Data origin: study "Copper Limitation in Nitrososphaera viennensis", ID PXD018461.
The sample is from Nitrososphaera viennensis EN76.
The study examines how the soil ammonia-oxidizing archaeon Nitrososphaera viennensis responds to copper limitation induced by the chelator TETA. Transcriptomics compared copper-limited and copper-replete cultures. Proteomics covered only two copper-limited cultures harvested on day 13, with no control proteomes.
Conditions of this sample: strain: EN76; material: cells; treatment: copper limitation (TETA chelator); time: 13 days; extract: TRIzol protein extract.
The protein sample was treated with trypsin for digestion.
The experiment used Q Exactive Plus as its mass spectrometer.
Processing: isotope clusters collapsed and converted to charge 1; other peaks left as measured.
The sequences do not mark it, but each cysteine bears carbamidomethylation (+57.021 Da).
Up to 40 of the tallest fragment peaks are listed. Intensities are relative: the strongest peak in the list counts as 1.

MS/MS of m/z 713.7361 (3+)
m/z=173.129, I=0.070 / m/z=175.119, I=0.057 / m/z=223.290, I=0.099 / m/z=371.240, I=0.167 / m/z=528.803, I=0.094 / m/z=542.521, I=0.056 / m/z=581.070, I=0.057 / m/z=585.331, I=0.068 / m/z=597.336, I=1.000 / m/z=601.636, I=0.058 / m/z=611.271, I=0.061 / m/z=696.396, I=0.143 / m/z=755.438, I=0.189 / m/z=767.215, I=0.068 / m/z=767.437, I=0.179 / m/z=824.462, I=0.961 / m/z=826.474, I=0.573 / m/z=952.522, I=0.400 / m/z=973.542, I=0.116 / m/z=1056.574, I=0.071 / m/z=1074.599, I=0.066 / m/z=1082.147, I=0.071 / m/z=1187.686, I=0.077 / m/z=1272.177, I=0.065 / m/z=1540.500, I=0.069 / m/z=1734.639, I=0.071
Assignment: RAVSLLDAFTLQGAVPEPVR [99%]
Modifications: none; Molecular formula: C96H159N27O28; Theoretical neutral mass: 2138.1848 Da; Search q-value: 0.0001; Protein's organism: Nitrososphaera viennensis
Fragment ions: y1 +R = 175.119, y3 +PV = 371.240, y5 +PE = 597.336, y6 +V = 696.396, y7 +A = 767.437, y8 +G = 824.462, y9 +Q = 952.522, b7 = 755.438, b8 +A = 826.474, b9 +F = 973.542, b10 +T = 1074.599, b11 +L = 1187.686, b10-H2O = 1056.574, b10-H2O^2+ = 528.803, b11-H2O^2+ = 585.331